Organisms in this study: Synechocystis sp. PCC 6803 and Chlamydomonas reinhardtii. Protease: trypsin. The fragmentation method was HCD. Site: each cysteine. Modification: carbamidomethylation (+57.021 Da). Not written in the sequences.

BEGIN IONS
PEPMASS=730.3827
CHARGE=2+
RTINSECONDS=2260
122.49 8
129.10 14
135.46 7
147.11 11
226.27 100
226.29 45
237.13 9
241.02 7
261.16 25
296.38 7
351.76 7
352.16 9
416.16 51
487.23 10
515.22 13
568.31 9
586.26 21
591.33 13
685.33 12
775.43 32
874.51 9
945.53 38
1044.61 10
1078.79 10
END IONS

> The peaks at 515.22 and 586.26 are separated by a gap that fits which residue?
Spacing 71.04 -> alanine (A), residue mass 71.04.

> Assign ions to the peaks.
* 416.16 = b3+
* 945.53 = y10+
* 775.43 = y8+
* 261.16 = y2+
* 586.26 = b5+
* 129.10 = y1-H2O+
* 515.22 = b4+
* 591.33 = y12++
* 685.33 = b6+
* 147.11 = y1+
* 1044.61 = y11+
* 487.23 = a4+
* 237.13 = internal HV
* 874.51 = y9+
* 352.16 = internal DHV

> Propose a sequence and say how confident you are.
YDHVAVGTGTVVNK
Probability correct: 99%
Also possible: none found

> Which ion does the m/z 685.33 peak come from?
m/z 685.33 is identified as b6+, representing the first 6 residues (YDHVAV), charge 1+.

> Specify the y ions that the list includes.
y1, y2, y8, y9, y10, y11 and y12.

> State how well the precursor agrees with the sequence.
theoretical_mz=730.3806; error=+2.8 ppm.